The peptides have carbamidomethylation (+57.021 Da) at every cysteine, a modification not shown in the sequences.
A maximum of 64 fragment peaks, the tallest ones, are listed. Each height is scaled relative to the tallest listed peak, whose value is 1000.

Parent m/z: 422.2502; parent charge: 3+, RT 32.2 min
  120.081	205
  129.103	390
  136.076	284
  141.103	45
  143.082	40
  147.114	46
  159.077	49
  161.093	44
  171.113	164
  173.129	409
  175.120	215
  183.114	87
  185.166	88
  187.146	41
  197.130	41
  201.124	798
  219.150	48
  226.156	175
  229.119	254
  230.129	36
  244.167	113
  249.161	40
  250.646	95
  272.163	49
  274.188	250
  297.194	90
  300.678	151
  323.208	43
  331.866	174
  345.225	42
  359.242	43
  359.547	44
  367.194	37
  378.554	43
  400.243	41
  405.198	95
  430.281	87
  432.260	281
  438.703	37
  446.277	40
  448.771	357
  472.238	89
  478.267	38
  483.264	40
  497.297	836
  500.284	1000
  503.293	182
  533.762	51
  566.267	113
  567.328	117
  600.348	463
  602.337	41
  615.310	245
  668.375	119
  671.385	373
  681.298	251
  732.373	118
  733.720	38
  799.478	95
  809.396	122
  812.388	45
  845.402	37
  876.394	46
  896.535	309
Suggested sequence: LGTPPKAPASGLR [near certain]
Modifications: none
Elemental formula: C56H97N17O16
Theoretical neutral mass: 1263.7299 Da
Precursor mass error: -0.9 ppm
Residues the ladder does not order: L1-G2, G11-L12
Assigned peaks:
b2	171.113
y1	175.120
a3	244.167
b3	272.163
int PKA	297.194
y6^2	300.678
int PPK	323.208
y10^3	331.866
y3	345.225
y8^2	400.243
y4	432.260
y9^2	448.771
y10^2	497.297
y5	503.293
y12-18^2	567.328
y6	600.348
y7	671.385
y8	799.478
y9	896.535

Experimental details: Digestion was done with trypsin. Acquisition details: instrument Q Exactive, fragmentation HCD.